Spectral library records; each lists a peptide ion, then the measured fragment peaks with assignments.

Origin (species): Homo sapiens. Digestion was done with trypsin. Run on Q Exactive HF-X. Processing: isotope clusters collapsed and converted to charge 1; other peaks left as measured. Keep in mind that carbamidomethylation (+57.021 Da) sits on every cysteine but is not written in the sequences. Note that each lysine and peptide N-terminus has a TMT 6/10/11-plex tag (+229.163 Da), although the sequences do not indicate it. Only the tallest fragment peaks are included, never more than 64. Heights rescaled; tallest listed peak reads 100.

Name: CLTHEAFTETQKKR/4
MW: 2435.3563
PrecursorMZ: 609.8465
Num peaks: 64
102.055 5 imm. E
110.072 53 imm. H
120.081 4 imm. F
155.126 4
156.124 4
158.136 3
173.150 4
175.119 17 y1
176.160 3
230.171 40 whole tag
239.115 3 int TH
267.110 3 int HE
376.277 9
390.202 14 b1
433.298 6
475.291 3 a2
503.286 13 b2
532.378 13 y2
560.309 6
586.323 8 b3-18
604.335 36 b3
669.372 4
695.388 5
697.366 3
713.398 19 a4
723.380 5 b4-18
741.393 21 b4
842.442 5 a5
870.436 23 b5
941.474 9 b6
1080.567 3
1118.742 7 y5
1173.734 5
1175.743 5
1247.786 3 y6
1287.782 3
1330.861 20
1348.837 12 y7
1410.824 5
1412.823 3
1478.880 3 y8-17
1495.905 19 y8
1502.910 3
1539.864 4
1549.917 5 y9-17
1566.943 32 y9
1609.894 7
1612.898 6
1627.918 58
1677.974 3 y10-18
1679.963 4
1695.985 23 y10
1726.001 4
1767.015 6
1785.044 100
1829.113 5
1833.043 9 y11
2123.118 3
2127.142 3
2262.231 6
2280.250 23
2393.345 4
2419.361 8
2437.372 37
Estimated confidence: 0.99

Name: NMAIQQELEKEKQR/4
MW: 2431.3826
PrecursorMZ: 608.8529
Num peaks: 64
101.071 10 imm. Q
102.055 2 imm. E
104.053 5 imm. M
110.071 5
112.087 2 imm. R-17
133.043 3
136.076 2
155.126 2
156.124 2
157.061 2
158.136 2
173.150 3
175.119 11 y1
175.157 2
186.088 4
188.160 2
224.134 2
230.171 31 whole tag
240.098 2
248.181 3
301.209 2
344.214 15 b1
376.277 6
414.292 2
447.259 3 a2
475.254 19 b2
485.330 2
518.296 4 a3
546.292 40 b3
599.372 2
630.379 4
659.376 16 b4
660.437 5 y3
668.394 5
686.405 8
759.961 4
787.435 5 b5
800.494 2
1053.572 3
1063.581 3
1146.738 9 y5
1217.774 5
1275.783 3 y6
1361.787 2
1388.866 13 y7
1500.888 4 y8-17
1611.925 2
1628.947 10 y9-17
1645.967 9 y9
1739.979 4
1757.006 15 y10-17
1774.028 8 y10
1887.110 6 y11
1959.153 3
2090.193 2
2101.123 2
2118.138 9
2123.159 7
2204.229 3
2258.247 6
2260.252 14
2276.269 53
2415.372 17
2433.401 100
Estimated confidence: 0.99